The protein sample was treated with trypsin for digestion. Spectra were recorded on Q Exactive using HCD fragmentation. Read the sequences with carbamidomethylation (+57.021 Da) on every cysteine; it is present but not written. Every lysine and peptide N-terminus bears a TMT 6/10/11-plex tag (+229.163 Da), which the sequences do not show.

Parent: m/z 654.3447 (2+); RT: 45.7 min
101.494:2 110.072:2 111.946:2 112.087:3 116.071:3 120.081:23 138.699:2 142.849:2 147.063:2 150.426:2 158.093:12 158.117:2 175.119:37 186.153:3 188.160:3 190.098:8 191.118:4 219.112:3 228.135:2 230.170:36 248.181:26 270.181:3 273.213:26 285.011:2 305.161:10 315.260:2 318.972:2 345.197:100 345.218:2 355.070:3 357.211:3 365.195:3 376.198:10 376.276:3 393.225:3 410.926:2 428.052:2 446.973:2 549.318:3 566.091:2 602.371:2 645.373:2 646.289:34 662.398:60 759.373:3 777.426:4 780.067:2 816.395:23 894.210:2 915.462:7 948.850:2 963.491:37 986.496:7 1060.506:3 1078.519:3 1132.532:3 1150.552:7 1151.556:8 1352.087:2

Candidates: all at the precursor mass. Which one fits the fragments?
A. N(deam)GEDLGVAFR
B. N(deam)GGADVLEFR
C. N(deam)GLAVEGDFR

A fits best. Number of matched b and y ions: 12 for A, 4 for B and 4 for C.

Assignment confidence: 0.99
Peak assignments:
* 175.119 = y1+
* 393.225 = y3+
* 549.318 = y5+
* 662.398 = y6+
* 777.426 = y7+
* 963.491 = y9+
* 345.197 = b1+
* 646.289 = b4+
* 759.373 = b5+
* 816.395 = b6+
* 915.462 = b7+
* 986.496 = b8+
* 158.093 = y1-NH3+
* 305.161 = y2-NH3+
* 376.198 = y3-NH3+
* 645.373 = y6-NH3+
* 191.118 = int AF-CO
* 219.112 = int AF
* 228.135 = int GVA
* 270.181 = int LGV
* 112.087 = imm. R-NH3
* 120.081 = imm. F
* 230.170 = intact tag